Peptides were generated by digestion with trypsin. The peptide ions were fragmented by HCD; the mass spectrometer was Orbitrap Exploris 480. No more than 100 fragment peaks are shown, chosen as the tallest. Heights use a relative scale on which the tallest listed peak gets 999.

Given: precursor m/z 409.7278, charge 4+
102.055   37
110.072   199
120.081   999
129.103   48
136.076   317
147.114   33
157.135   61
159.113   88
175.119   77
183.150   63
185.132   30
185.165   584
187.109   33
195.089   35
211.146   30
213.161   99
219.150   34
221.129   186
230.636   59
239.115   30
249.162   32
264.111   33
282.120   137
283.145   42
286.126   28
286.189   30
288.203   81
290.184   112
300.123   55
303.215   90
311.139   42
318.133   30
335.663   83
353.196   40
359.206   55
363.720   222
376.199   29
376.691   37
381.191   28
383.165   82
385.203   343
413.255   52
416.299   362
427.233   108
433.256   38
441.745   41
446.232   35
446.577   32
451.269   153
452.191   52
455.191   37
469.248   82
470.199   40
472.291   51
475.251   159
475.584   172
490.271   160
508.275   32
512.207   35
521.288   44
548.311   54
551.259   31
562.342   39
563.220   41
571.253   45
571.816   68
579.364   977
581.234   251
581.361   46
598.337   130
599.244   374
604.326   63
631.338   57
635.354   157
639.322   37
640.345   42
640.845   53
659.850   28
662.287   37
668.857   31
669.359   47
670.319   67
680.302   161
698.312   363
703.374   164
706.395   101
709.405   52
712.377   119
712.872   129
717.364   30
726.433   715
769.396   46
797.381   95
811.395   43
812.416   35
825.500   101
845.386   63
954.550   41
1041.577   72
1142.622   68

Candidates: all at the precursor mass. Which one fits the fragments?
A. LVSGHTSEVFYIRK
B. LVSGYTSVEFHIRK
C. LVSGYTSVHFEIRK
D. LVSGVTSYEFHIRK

Option A: LVSGHTSEVFYIRK.

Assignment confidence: confident
Peak labels: 147.114 = y1; 303.215 = y2; 416.299 = y3; 579.364 = y4; 290.184 = y4 2+; 726.433 = y5; 363.720 = y5 2+; 825.500 = y6; 413.255 = y6 2+; 954.550 = y7; 1041.577 = y8; 521.288 = y8 2+; 1142.622 = y9; 571.816 = y9 2+; 640.345 = y10 2+; 427.233 = y10 3+; 668.857 = y11 2+; 712.377 = y12 2+; 475.251 = y12 3+; 508.275 = y13 3+; 213.161 = b2; 811.395 = b8; 129.103 = y1-H2O; 286.189 = y2-NH3; 562.342 = y4-NH3; 709.405 = y5-NH3; 631.338 = y10-H2O 2+; 659.850 = y11-H2O 2+; 703.374 = y12-H2O 2+; 185.165 = a2; 159.113 = int(VS-CO); 187.109 = int(VS); 195.089 = int(GH); 239.115 = int(HT); 264.111 = int(SGH-H2O); 282.120 = int(SGH); 283.145 = int(FY-CO); 311.139 = int(FY); 318.133 = int(TSE); 381.191 = int(VSGH); 433.256 = int(YIR); 455.191 = int(HTSE); 102.055 = immonium E; 110.072 = immonium H; 120.081 = immonium F; 136.076 = immonium Y; 475.584 = y12 3+ isotope; 640.845 = y10 2+ isotope; 669.359 = y11 2+ isotope; 712.872 = y12 2+ isotope